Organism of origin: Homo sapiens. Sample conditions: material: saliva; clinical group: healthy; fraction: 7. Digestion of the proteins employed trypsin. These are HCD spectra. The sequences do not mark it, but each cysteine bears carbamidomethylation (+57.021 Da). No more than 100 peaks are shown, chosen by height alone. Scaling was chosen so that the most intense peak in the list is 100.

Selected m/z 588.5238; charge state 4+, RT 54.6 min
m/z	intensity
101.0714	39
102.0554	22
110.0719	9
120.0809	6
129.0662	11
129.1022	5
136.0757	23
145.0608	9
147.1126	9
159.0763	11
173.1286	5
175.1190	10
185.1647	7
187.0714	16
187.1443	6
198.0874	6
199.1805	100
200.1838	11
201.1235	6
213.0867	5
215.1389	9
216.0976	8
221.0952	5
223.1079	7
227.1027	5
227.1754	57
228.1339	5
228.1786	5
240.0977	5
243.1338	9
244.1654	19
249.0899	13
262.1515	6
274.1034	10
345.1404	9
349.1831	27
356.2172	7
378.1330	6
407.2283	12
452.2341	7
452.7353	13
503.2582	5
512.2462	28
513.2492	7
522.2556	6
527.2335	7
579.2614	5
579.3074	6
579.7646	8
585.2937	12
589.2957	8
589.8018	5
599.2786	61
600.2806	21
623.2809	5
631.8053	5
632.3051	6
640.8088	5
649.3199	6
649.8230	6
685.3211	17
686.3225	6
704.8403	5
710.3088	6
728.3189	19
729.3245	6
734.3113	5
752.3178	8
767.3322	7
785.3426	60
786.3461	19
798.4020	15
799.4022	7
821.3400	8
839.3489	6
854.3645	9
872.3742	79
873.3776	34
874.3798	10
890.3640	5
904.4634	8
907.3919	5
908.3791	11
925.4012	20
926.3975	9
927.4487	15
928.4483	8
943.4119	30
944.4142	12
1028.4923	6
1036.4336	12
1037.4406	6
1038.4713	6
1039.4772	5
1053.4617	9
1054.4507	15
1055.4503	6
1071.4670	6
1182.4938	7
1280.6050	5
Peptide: LLEGEDAHLSSQQASGQ(deam)SYSSR (99%)
Modified residues: deamidation on Q17
Calculated monoisotopic mass: 2350.0673 Da
Share of listed intensity explained: 71%
Bonds covered: 12 of 21
Protein: Keratin, type I cytoskeletal 16 (KRT16, P08779)
Measured neutral mass: 2350.066 Da
Order taken from the database: G4-Q12
Marked peaks: 101.07 -> immonium Q | 102.06 -> immonium E | 110.07 -> immonium H | 136.08 -> immonium Y | 145.06 -> internal SG | 159.08 -> internal AS | 173.13 -> internal LS-CO | 175.12 -> y1 | 187.07 -> internal EG | 198.09 -> internal SQ-H2O | 199.18 -> a2 | 200.18 -> a2 M+1 | 201.12 -> internal LS | 215.14 -> internal LE-CO | 216.10 -> internal SQ | 227.18 -> b2 | 228.18 -> b2 M+1 | 243.13 -> internal LE | 262.15 -> y2 | 274.10 -> internal SGQ(deam) | 345.14 -> internal ASGQ(deam) | 349.18 -> y3 | 356.22 -> b3 | 512.25 -> y4 | 513.25 -> y4 M+1 | 527.23 -> y10-H2O^2 | 599.28 -> y5 | 600.28 -> y5 M+1 | 631.81 -> b12-H2O^2 | 632.31 -> b12-H2O^2 M+1 | 640.81 -> b12^2 | 704.84 -> b13^2 | 710.31 -> y6-H2O | 728.32 -> y6 | 729.32 -> y6 M+1 | 767.33 -> y7-H2O | 785.34 -> y7 | 786.35 -> y7 M+1 | 854.36 -> y8-H2O | 872.37 -> y8 | 873.38 -> y8 M+1 | 874.38 -> y8 M+2 | 925.40 -> y9-H2O | 926.40 -> y9-H2O M+1 | 943.41 -> y9 | 944.41 -> y9 M+1 | 1053.46 -> y10-H2O | 1054.45 -> y10-NH3 | 1055.45 -> y10-NH3 M+1 | 1071.47 -> y10 | 1182.49 -> y11-NH3 | 1280.61 -> b12